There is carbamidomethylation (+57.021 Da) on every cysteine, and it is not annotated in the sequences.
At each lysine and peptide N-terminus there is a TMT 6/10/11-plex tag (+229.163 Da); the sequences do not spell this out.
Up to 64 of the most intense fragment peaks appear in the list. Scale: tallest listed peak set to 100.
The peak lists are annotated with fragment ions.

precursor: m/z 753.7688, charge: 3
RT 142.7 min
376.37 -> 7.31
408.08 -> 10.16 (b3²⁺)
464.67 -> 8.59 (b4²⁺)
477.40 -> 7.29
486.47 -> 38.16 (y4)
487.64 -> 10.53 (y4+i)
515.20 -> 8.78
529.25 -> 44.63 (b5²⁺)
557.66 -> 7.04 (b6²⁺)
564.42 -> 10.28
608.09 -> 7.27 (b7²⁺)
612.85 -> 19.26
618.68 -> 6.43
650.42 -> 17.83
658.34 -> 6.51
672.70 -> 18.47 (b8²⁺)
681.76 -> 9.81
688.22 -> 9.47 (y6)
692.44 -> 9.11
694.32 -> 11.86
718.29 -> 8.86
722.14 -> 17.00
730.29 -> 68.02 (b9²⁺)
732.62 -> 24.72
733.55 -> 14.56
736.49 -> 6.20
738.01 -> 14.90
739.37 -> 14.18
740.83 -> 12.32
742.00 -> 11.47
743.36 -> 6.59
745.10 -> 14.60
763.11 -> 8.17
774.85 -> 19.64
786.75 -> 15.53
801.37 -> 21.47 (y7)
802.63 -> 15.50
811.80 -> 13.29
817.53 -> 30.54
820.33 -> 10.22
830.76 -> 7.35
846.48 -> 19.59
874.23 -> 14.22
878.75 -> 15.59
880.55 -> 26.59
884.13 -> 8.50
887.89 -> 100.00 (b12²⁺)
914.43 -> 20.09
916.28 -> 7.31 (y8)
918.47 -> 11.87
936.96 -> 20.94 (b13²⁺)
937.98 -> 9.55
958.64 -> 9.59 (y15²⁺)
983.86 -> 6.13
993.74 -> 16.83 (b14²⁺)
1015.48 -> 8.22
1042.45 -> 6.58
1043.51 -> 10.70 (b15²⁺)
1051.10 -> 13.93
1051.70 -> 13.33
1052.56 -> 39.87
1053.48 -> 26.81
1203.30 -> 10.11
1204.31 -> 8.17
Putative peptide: NLKLEGTEDLSDVLVR
Certainty: 99%
Modifications: only the fixed ones
Chemical formula: C93[13C]8H173N23[15N]2O32
Calculated monoisotopic mass: 2258.2888 Da
Intensity explained: 39%
Bond coverage: 13 of 15
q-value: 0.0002
From protein: Condensin complex subunit 2 (NCAPH, Q15003)
Location: 723-738
Species: Homo sapiens
Observed mass: 2258.285 Da

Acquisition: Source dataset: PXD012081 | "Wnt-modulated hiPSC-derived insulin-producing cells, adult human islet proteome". The sample under study is from Homo sapiens. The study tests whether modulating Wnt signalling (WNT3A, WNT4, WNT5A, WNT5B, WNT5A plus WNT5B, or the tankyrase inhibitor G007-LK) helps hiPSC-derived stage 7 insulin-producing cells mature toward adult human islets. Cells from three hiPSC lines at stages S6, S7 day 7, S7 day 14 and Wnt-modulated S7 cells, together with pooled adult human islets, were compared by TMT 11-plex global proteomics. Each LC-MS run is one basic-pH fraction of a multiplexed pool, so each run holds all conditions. Recorded for this sample: run type: fraction series; material: hiPSC-derived pancreatic endocrine cells and adult pancreatic islets (mixed in TMT pool); extract: basic pH reversed-phase peptide fraction. The proteins were cleaved with trypsin. How were the spectra acquired? On Orbitrap Fusion, using CID. Fragment tolerance: 0.5 m/z.